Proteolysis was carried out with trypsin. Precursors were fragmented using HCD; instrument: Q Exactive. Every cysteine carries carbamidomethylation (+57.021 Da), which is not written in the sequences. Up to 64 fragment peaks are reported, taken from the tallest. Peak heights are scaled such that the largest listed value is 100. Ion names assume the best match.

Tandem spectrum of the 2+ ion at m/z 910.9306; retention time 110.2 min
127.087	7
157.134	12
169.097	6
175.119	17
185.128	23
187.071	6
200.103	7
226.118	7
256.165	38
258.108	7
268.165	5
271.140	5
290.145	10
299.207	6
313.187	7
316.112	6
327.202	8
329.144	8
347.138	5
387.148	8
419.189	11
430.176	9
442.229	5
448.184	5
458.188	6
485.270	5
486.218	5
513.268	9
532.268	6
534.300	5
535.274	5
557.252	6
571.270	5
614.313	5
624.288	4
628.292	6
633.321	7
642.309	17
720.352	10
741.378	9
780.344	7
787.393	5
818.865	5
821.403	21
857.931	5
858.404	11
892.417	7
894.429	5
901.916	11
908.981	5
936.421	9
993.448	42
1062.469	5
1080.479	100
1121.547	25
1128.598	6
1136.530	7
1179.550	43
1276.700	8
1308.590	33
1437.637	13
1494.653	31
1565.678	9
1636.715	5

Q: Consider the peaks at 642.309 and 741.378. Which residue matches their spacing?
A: The match is valine (V): gap 99.069, residue mass 99.068.

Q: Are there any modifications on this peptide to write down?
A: Yes, it is modified: deamidation on Q6.

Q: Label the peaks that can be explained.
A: 175.119 (y1); 290.145 (y2); 419.189 (y3); 532.268 (y4); 633.321 (y5); 720.352 (y6); 821.403 (y7); 936.421 (y8); 993.448 (y9); 1080.479 (y10); 1179.550 (y11); 1308.590 (y12); 1437.637 (y13); 1494.653 (y14); 1565.678 (y15); 1636.715 (y16); 818.865 (y16++); 185.128 (b2); 256.165 (b3); 327.202 (b4); 513.268 (b6); 642.309 (b7); 741.378 (b8); 1062.469 (y10-H2O); 157.134 (a2); 299.207 (a4); 485.270 (a6); 614.313 (a7); 901.916 (precursor-H2O++); 187.071 (int(GQ[+0.9840])); 200.103 (int(AAG)); 258.108 (int(AGQ[+0.9840])); 313.187 (int(LAAG)); 316.112 (int(GQ[+0.9840]E)); 329.144 (int(AAGQ[+0.9840])); 387.148 (int(AGQ[+0.9840]E))

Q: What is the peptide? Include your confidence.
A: ALAAGQ[+0.9840]EVSGDTSTLEDR, probability 0.99

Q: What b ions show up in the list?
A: b2, b3, b4, b6, b7 and b8.

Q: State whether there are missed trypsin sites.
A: No site was missed.

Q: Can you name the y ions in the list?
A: y1, y2, y3, y4, y5, y6, y7, y8, y9, y10, y11, y12, y13, y14, y15 and y16.

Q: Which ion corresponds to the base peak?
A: m/z 1080.479 is labelled y10, which refers to the last 10 residues (SGDTSTLEDR), charge 1+.